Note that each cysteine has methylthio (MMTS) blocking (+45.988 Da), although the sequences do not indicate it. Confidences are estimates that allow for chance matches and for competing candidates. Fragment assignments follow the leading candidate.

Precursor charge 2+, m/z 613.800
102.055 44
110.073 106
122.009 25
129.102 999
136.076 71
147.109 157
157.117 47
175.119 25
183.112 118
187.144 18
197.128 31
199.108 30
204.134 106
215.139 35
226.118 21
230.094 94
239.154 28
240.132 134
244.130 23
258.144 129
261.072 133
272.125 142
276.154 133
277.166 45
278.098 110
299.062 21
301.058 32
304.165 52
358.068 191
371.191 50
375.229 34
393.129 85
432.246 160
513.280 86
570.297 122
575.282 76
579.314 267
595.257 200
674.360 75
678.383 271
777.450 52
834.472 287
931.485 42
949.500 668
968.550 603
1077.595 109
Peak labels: 276.154 (y2 +EK); 375.229 (y3 +V); 432.246 (y4 +G); 579.314 (y5 +F); 678.383 (y6 +V); 777.450 (y7 +V); 834.472 (y8 +G); 949.500 (y9 +D); 1077.595 (y10 +K); 278.098 (b2 +CK); 393.129 (b3 +D); 129.102 (y1-H2O); 258.144 (y2-H2O); 931.485 (y9-H2O); 261.072 (b2-NH3); 122.009 (a1); 272.125 (DGV internal); 304.165 (VFG internal); 371.191 (DGVV internal); 102.055 (imm. E)
Top hit: CKDGVVFGVEK (secure)
Molecular formula: C53H87N13O16S2
Bonds covered: 9 of 10

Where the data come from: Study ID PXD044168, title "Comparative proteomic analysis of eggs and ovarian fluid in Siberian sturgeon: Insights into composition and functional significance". This one is from Acipenser baerii. Digestion enzyme: trypsin. MS/MS acquired on Orbitrap Exploris 480.